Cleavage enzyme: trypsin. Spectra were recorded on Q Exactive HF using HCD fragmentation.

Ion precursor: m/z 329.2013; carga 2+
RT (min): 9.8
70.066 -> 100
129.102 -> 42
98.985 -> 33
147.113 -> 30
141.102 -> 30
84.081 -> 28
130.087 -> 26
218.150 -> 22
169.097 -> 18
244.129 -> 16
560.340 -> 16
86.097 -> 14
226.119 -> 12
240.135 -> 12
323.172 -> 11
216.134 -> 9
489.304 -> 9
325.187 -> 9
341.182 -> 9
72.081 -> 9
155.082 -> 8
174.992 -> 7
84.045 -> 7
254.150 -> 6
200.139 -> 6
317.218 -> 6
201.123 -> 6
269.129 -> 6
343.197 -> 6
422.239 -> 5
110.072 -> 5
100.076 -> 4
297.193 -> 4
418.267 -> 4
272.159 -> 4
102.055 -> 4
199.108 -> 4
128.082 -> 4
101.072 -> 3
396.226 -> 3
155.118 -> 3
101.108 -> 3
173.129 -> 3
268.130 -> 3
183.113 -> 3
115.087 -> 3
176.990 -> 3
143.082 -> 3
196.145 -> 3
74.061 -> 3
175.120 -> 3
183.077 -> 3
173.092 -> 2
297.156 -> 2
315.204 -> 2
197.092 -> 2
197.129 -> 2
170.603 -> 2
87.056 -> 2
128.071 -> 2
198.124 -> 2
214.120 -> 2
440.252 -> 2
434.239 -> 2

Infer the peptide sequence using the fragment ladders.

The neutral mass is 656.388 Da for the 2+ precursor at m/z 329.2013.

The y series is read from the C-terminus and starts from water plus a proton (19.018):
y1 147.113: +128.095 = K
y2 218.150: +71.037 = A
y3 315.204: +97.054 = P
From the last y ion up to MH+: 342.19 = a gap that could be R + W

Series: b; read from: N-terminus; start: a proton (1.007):
b2 173.092: +172.085 = a gap that could be A + T
b3 272.159: +99.067 = V
b4 343.197: +71.038 = A
b5 440.252: +97.055 = P
MH+ - H2O - last b ion: 199.13 = a gap that could be A + K

That gives <gap 172.085>VAPAK; these steps do not settle the rest.

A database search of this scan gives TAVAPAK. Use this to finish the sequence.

The gap of 172.085 is TA, calculated 172.085.
Calculated mass 656.386 Da; observed 656.388 Da.

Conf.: 0.90
Identified fragments: Imm-P at 70.066; Imm-V at 72.081; a1 at 74.061; Imm-K-NH3 at 84.081; Imm-K at 101.108; y1-H2O at 129.102; y1-NH3 at 130.087; y1 at 147.113; b2-H2O at 155.082; b2 at 173.092; y2-H2O at 200.139; y2-NH3 at 201.123; y2 at 218.150; internal APA at 240.135; b3-H2O at 254.150; b3 at 272.159; y3-H2O at 297.193; y3 at 315.204; b4-H2O at 325.187; b4 at 343.197; b5-H2O at 422.239; b5 at 440.252